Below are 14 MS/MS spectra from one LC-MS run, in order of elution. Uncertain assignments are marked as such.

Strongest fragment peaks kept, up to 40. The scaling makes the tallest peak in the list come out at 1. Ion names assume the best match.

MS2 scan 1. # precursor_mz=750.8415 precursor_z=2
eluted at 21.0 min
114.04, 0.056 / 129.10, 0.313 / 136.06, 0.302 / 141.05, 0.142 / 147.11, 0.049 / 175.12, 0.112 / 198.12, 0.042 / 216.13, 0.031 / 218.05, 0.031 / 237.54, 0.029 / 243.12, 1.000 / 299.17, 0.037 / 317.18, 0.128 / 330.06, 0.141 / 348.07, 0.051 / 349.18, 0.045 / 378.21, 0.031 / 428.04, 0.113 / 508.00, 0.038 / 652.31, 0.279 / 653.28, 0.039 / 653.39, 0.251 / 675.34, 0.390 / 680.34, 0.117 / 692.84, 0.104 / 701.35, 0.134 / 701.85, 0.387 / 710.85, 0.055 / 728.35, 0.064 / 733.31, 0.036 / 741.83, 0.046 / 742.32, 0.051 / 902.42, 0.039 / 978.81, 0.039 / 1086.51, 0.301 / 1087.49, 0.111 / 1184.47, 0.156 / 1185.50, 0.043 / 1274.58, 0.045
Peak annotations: 175.12 y1, 198.12 b2-H2O, 216.13 b2, 299.17 b3-H2O, 317.18 b3, 349.18 y3, 675.34 y6, 701.85 parent-H3PO4²⁺, 728.35 b8-H3PO4, 741.83 parent-H2O²⁺, 742.32 parent-NH3²⁺, 902.42 y9-H3PO4, 1086.51 y11-H3PO4, 1274.58 y13-H3PO4
Best match: KSTPSTGS[Phospho]PTQSSR
Match confidence: 85%
Alternative assignments: KSTPST[Phospho]GSPTQSSR (prob. 10%)
Precursor error: +4.5 ppm | Bonds covered: 5 of 13 | Precursor neutral mass: 1499.668 Da

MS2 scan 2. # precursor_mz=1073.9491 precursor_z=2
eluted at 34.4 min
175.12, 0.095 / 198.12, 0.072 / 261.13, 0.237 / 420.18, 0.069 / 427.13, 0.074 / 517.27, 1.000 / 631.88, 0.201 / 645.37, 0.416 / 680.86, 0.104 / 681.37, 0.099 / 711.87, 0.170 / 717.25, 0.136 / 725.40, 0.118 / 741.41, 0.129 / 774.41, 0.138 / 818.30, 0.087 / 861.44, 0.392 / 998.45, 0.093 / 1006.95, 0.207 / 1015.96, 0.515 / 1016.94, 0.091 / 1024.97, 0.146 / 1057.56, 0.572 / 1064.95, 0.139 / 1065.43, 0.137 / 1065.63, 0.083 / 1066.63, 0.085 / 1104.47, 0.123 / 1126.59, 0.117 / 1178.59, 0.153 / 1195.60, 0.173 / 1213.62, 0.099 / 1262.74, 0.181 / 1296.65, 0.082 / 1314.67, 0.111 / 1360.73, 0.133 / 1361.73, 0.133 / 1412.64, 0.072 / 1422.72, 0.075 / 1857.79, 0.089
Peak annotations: 175.12 y1, 517.27 y5, 645.37 y6, 717.25 b7-H2O, 774.41 y7, 818.30 b8-H2O, 861.44 y8, 1024.97 parent-H3PO4²⁺, 1057.56 y10, 1064.95 parent-H2O²⁺, 1065.43 parent-NH3²⁺, 1126.59 y11-H3PO4, 1213.62 y12-H3PO4, 1314.67 y13-H3PO4, 1412.64 y13
Best match: EMSGSNETSS[Phospho]PVSEKPSASR
Match confidence: 85%
Precursor error: -2.3 ppm | Bonds covered: 7 of 19 | Precursor neutral mass: 2145.884 Da

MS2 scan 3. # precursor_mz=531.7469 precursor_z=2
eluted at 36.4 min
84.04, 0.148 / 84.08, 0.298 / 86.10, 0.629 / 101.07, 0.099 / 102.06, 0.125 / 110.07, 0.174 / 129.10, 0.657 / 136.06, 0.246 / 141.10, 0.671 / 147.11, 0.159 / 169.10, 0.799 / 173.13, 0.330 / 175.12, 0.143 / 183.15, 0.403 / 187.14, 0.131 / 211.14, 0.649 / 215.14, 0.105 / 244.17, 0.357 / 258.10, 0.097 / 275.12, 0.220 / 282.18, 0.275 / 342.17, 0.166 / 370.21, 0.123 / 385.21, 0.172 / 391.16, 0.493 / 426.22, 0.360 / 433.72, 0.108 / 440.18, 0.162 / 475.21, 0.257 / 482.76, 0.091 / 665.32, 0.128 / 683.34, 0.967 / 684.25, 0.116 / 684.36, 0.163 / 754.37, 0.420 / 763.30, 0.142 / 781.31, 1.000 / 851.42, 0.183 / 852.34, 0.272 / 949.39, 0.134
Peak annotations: 84.04 imm(E-H2O), 84.08 imm(K-NH3), 86.10 imm(L/I), 102.06 imm(E), 129.10 y1-H2O, 141.10 PA-CO internal, 147.11 y1, 169.10 PA internal, 183.15 a2, 211.14 b2, 244.17 y2, 282.18 b3, 342.17 y7-H3PO4²⁺, 370.21 y4-H3PO4, 391.16 y7²⁺, 426.22 y9-H3PO4²⁺, 475.21 y9²⁺, 482.76 parent-H3PO4²⁺, 683.34 y7-H3PO4, 684.25 y6, 754.37 y8-H3PO4, 763.30 y7-H2O, 781.31 y7, 851.42 y9-H3PO4, 949.39 y9
Best match: LPAPSEGS[Phospho]PK
Match confidence: 98%
Precursor error: -0.2 ppm | Bonds covered: 6 of 9 | Precursor neutral mass: 1061.479 Da

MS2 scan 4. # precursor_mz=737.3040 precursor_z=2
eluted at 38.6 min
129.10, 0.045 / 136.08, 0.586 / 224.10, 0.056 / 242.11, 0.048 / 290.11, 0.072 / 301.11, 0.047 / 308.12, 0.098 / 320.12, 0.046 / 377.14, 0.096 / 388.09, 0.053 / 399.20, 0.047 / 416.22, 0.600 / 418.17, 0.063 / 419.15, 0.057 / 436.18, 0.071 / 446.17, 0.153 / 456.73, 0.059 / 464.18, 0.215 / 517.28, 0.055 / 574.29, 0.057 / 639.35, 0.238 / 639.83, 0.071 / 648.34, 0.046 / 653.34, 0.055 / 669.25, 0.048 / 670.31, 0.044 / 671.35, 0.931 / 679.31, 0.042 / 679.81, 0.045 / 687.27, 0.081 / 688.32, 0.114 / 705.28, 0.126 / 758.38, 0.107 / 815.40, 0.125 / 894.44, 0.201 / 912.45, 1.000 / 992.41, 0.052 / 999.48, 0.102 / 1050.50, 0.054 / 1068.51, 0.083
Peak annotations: 136.08 imm(Y), 224.10 SPG-H2O internal, 242.11 SPG internal, 290.11 b3-H2O, 308.12 b3, 377.14 b4-H3PO4, 388.09 GYS[Phospho] internal, 399.20 y4-NH3, 416.22 y4, 456.73 y10²⁺, 464.18 b5-H3PO4, 517.28 y5, 574.29 y6, 653.34 y7-H2O, 671.35 y7, 705.28 b8-H3PO4, 758.38 y8, 815.40 y9, 894.44 y10-H2O, 912.45 y10, 999.48 y11, 1068.51 y12-H3PO4
Best match: SGYS[Phospho]SPGSPGTPGSR
Match confidence: 85%
Alternative assignments: SGYSS[Phospho]PGSPGTPGSR (prob. 5%); S[Phospho]GYSSPGSPGTPGSR (prob. 5%)
Precursor error: +0.1 ppm | Bonds covered: 9 of 14 | Precursor neutral mass: 1472.593 Da

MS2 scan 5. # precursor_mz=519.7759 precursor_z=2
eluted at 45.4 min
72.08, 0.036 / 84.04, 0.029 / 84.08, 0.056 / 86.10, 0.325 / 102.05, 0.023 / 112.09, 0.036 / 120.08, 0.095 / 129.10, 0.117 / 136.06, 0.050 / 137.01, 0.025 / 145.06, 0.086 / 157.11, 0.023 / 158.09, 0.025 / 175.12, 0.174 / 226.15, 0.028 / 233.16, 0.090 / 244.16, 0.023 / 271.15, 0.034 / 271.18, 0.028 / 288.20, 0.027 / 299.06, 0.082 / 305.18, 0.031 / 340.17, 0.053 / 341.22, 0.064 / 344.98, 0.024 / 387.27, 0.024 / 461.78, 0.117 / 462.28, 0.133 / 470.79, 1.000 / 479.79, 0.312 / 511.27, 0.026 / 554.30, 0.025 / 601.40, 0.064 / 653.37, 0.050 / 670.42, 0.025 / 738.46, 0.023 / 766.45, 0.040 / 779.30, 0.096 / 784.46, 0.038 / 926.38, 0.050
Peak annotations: 72.08 imm(V), 86.10 imm(L/I), 112.09 imm(R-NH3), 157.11 y1-H2O, 158.09 y1-NH3, 175.12 y1, 271.15 b2, 271.18 y2-NH3, 288.20 y2, 340.17 b3-H3PO4, 387.27 y3, 470.79 parent-H3PO4²⁺, 511.27 parent-NH3²⁺, 554.30 b5-H3PO4, 601.40 y5, 653.37 b6-H3PO4, 670.42 y6-H3PO4, 766.45 b7-H3PO4, 784.46 y7-H3PO4
Best match: RNS[Phospho]TIVLR
Match confidence: 99%
Precursor error: -1.0 ppm | Bonds covered: 5 of 7 | Precursor neutral mass: 1037.537 Da

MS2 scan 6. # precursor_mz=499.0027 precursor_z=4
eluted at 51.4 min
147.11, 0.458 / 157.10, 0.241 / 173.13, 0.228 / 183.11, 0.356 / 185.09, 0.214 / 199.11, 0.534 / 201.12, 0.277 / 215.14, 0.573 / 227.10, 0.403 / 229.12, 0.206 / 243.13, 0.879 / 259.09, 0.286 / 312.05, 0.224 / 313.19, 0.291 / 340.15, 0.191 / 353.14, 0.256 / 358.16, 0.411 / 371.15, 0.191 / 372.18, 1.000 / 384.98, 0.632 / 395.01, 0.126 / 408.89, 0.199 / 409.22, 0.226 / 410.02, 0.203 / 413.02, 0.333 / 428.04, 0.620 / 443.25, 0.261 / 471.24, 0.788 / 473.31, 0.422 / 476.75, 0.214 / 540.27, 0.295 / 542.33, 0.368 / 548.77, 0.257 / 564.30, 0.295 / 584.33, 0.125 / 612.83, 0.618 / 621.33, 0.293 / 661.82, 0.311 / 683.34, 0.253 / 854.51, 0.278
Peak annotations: 147.11 y1, 157.10 SP-CO internal, 173.13 LS-CO internal, 183.11 LS-H2O internal, 185.09 SP internal, 199.11 PT internal, 201.12 LS internal, 215.14 a2, 227.10 PE internal, 229.12 EV internal, 243.13 b2, 259.09 EE internal, 313.19 PSK internal, 340.15 EEV-H2O internal, 358.16 EEV internal, 371.15 SPEG internal, 372.18 b3, 443.25 a4, 471.24 b4, 473.31 y4, 476.75 y8²⁺, 542.33 y5-H3PO4, 548.77 y10²⁺, 564.30 y11-H3PO4²⁺, 584.33 b5, 612.83 y12-H3PO4²⁺, 661.82 y12²⁺, 854.51 y8-H3PO4
Best match: IEEVLSPEGSPSKS[Phospho]PTKK
Match confidence: 95%
Precursor error: +0.0 ppm | Bonds covered: 9 of 17 | Precursor neutral mass: 1991.982 Da

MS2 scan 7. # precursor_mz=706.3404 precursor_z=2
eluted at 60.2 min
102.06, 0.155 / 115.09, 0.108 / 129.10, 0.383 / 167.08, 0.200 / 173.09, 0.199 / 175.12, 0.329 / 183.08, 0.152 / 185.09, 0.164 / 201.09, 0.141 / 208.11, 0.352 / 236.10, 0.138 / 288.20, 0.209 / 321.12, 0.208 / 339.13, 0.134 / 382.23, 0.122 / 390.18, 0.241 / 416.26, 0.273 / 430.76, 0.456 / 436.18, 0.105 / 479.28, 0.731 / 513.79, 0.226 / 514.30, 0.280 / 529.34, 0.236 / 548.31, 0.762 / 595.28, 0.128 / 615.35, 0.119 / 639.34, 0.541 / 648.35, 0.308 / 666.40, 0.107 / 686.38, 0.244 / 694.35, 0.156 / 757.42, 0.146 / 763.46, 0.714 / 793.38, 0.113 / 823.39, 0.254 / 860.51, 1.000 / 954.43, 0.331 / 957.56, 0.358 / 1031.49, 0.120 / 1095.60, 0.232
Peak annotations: 102.06 a1, 173.09 a2, 175.12 y1, 183.08 b2-H2O, 201.09 b2, 288.20 y2, 382.23 y6²⁺, 416.26 y3, 430.76 y7²⁺, 479.28 y8²⁺, 513.79 y9-H3PO4²⁺, 514.30 y9-H3PO4²⁺ M+1, 529.34 y4, 666.40 y5, 763.46 y6, 860.51 y7, 957.56 y8
Best match: EASS[Phospho]PPPHIQLR
Match confidence: 98%
Precursor error: +0.4 ppm | Bonds covered: 9 of 11 | Precursor neutral mass: 1410.666 Da

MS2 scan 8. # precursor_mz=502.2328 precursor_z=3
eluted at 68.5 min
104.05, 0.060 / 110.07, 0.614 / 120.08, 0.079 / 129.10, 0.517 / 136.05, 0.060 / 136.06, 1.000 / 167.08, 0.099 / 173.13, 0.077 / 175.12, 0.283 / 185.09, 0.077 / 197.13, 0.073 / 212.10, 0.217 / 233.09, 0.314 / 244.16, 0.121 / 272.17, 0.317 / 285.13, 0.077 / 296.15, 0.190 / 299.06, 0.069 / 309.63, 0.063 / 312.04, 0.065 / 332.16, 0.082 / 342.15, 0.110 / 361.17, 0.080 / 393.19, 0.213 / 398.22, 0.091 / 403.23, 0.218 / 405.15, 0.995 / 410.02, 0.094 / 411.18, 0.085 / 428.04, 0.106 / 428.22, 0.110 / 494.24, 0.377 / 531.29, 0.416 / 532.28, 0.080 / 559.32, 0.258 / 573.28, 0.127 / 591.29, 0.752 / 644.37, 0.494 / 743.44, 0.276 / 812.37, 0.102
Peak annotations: 104.05 imm(M), 120.08 imm(F), 175.12 y1, 296.15 y5²⁺, 332.16 PFS internal, 393.19 y3, 494.24 y4, 559.32 b5, 573.28 y5-H2O, 591.29 y5
Best match: KPFSVS[Phospho]STPTMSR
Match confidence: 45%
Alternative assignments: KPFSVSS[Phospho]TPTMSR (prob. 25%); KPFSVSST[Phospho]PTMSR (prob. 15%)
Precursor neutral mass: 1503.677 Da

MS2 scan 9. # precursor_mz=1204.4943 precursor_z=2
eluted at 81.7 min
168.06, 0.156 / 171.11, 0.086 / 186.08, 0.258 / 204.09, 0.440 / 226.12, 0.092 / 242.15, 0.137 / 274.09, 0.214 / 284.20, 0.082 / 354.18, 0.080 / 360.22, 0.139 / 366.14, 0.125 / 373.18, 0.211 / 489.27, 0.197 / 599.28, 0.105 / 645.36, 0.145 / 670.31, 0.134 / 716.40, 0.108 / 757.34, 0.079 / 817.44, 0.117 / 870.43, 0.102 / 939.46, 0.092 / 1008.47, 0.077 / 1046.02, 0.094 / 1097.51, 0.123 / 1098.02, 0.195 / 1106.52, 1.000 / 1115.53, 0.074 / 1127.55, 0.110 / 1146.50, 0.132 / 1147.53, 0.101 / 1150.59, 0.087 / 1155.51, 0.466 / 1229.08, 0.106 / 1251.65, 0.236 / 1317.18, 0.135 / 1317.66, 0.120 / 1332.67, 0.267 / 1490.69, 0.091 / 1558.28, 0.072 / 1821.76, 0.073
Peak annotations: 360.22 y3, 373.18 b3, 489.27 y4, 599.28 b5, 645.36 y6, 670.31 b6, 716.40 y7, 757.34 b7, 817.44 y8, 870.43 b8, 939.46 b9-H3PO4, 1155.51 parent-H3PO4²⁺, 1821.76 b17-H3PO4
Best match: SERPEASLS[Phospho]S[Phospho]EEETAGVENVK
Match confidence: 95%
Precursor error: -3.7 ppm | Bonds covered: 10 of 20 | Precursor neutral mass: 2406.974 Da

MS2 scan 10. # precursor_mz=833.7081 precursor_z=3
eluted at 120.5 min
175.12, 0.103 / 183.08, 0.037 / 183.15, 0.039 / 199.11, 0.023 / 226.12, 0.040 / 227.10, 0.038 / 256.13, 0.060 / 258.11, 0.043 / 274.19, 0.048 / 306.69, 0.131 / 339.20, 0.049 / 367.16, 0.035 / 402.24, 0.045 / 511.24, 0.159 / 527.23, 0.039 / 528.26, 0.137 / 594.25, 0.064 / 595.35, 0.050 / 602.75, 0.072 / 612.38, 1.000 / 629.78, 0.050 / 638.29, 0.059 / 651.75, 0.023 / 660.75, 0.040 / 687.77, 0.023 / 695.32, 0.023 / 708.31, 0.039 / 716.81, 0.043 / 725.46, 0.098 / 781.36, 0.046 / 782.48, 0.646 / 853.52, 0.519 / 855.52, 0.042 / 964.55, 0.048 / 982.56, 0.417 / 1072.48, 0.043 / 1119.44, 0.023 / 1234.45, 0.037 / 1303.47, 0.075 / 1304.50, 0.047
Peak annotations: 175.12 y1, 258.11 QE internal, 274.19 y2, 306.69 y5²⁺, 339.20 PLQ internal, 402.24 y3, 511.24 b4-NH3, 528.26 b4, 595.35 y5-NH3, 612.38 y5, 660.75 b11-H3PO4²⁺, 695.32 b6-NH3, 725.46 y6, 782.48 y7, 853.52 y8, 964.55 y9-H2O, 982.56 y9, 1234.45 b10-NH3
Best match: QGWRPSS[Phospho]QEDS[Phospho]VEAGLPLQVR
Match confidence: 85%
Alternative assignments: QGWRPS[Phospho]SQEDS[Phospho]VEAGLPLQVR (prob. 15%)
Precursor error: +1.3 ppm | Bonds covered: 9 of 20 | Precursor neutral mass: 2498.102 Da

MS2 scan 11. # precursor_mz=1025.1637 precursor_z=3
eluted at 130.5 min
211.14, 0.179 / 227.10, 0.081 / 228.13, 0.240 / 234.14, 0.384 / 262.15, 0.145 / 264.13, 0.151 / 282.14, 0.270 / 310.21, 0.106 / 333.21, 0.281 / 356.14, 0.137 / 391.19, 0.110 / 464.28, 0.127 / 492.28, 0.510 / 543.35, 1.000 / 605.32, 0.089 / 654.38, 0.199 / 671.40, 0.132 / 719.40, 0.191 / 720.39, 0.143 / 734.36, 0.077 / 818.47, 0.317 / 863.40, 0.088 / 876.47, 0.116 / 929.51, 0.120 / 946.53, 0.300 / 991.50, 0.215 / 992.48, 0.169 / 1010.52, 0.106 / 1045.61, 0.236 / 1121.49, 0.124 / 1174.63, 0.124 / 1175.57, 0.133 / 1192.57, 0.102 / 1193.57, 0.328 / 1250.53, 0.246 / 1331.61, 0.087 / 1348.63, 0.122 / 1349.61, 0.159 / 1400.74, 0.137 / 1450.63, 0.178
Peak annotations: 211.14 PL internal, 227.10 PE internal, 228.13 b2, 234.14 y2, 264.13 PPS-H2O internal, 282.14 PPS internal, 310.21 PIV internal, 333.21 y3, 356.14 PEE internal, 492.28 PPSPL internal, 543.35 y5, 654.38 y6-NH3, 671.40 y6, 719.40 b7, 818.47 y7, 929.51 y8-NH3, 946.53 y8, 1400.74 y12
Best match: VQPPSPLPSSIDSNSS[Phospho]PEEVQFQPIVSK
Match confidence: 50%
Alternative assignments: VQPPSPLPSSIDSNS[Phospho]SPEEVQFQPIVSK (prob. 10%); VQPPSPLPSSIDS[Phospho]NSSPEEVQFQPIVSK (prob. 10%); VQPPSPLPS[Phospho]SIDSNSSPEEVQFQPIVSK (prob. 10%)
Precursor neutral mass: 3072.469 Da

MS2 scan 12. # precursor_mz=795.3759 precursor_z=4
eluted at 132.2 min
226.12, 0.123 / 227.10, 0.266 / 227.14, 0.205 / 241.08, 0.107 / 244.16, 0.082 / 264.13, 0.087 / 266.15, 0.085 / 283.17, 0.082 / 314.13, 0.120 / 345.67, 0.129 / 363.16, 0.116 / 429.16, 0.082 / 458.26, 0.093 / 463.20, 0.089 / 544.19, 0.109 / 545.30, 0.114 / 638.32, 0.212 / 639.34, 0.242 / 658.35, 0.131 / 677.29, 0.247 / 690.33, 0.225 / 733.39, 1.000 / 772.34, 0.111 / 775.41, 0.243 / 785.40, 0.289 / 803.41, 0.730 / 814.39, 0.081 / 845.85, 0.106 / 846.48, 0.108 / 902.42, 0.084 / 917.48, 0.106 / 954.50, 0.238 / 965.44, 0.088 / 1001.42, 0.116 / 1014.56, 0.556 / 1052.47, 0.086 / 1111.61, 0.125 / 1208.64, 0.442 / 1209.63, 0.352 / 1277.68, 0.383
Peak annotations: 227.10 PE internal, 266.15 PPA internal, 314.13 PES internal, 345.67 b7²⁺, 429.16 PESD internal, 463.20 b4, 544.19 PESDD internal, 639.34 y13-H3PO4²⁺, 690.33 b7, 733.39 y7, 772.34 b15-H2O²⁺, 775.41 a8, 785.40 b8-H2O, 803.41 b8, 845.85 b16²⁺, 846.48 y8, 965.44 y18-H2O²⁺, 1014.56 y10, 1111.61 y11, 1277.68 y13-H3PO4
Best match: HSHTIGGLPESDDQSELPS[Phospho]PPALPMSLSAK
Match confidence: 90%
Precursor error: +1.7 ppm | Bonds covered: 8 of 29 | Precursor neutral mass: 3177.474 Da

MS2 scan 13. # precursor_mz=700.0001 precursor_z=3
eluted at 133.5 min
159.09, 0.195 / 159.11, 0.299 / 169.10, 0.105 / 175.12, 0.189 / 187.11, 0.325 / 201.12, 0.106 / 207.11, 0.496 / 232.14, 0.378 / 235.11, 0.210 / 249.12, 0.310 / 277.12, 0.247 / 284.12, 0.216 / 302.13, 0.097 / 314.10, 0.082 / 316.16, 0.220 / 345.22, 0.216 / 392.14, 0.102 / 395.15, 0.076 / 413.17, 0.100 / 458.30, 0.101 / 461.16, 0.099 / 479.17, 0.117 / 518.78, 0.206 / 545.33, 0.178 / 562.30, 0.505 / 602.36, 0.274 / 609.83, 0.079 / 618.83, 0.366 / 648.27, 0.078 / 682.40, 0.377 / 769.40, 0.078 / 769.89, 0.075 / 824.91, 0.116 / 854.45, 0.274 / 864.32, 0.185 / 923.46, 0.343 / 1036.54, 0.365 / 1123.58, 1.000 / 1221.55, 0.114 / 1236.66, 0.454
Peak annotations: 159.11 a2, 169.10 b2-H2O, 175.12 y1, 187.11 b2, 201.12 IS internal, 207.11 SF-CO internal, 232.14 y2, 235.11 SF internal, 249.12 FE-CO internal, 277.12 FE internal, 284.12 DSV-H2O internal, 302.13 DSV internal, 316.16 b3-H2O, 345.22 y3, 392.14 FED internal, 458.30 y4, 479.17 SFED internal, 518.78 y10-H3PO4²⁺, 545.33 y5, 562.30 y11-H3PO4²⁺, 618.83 y12-H3PO4²⁺, 682.40 y6, 769.40 y15-H3PO4²⁺, 854.45 y8, 923.46 y9-H3PO4, 1036.54 y10-H3PO4, 1123.58 y11-H3PO4, 1221.55 y11, 1236.66 y12-H3PO4
Best match: VSFEDSVISLS[Phospho]GDHSIIGR
Match confidence: 99%
Precursor error: +0.2 ppm | Bonds covered: 9 of 18 | Precursor neutral mass: 2096.978 Da

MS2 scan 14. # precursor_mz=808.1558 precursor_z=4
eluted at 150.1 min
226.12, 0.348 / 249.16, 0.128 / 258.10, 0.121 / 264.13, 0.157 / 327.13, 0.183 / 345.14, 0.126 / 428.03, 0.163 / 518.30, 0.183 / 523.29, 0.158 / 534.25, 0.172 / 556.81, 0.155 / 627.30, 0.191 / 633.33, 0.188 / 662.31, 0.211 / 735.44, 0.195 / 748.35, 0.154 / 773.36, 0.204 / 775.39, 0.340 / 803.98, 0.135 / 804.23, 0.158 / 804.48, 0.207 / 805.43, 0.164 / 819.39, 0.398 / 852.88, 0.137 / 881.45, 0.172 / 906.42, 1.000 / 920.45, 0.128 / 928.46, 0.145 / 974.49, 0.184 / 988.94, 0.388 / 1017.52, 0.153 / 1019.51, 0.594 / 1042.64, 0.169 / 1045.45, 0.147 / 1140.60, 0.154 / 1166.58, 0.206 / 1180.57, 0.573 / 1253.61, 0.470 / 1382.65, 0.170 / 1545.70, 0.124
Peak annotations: 518.30 y5, 627.30 y12²⁺, 633.33 y6, 735.44 b7-H3PO4, 748.35 y7, 773.36 y14²⁺, 819.39 y8, 906.42 y9, 988.94 y19²⁺, 1019.51 y10, 1042.64 b10-H3PO4, 1140.60 b10, 1166.58 y11, 1253.61 y12, 1382.65 y13, 1545.70 y14
Best match: VLSPLRS[Phospho]PPLIGSESAYESFLSADDKASGR
Match confidence: 45%
Alternative assignments: VLS[Phospho]PLRSPPLIGSESAYESFLSADDKASGR (prob. 45%)
Precursor neutral mass: 3228.594 Da

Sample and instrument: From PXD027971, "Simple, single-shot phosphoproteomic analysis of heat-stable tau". The study covers Macaca mulatta and Rattus norvegicus. Conditions of this sample: material: dorsolateral prefrontal cortex; time: 7 years of age; age group: young; extract: heat-stable fraction, TiO2 phosphopeptide enrichment. Cleaved with trypsin. Spectra were acquired on Q Exactive.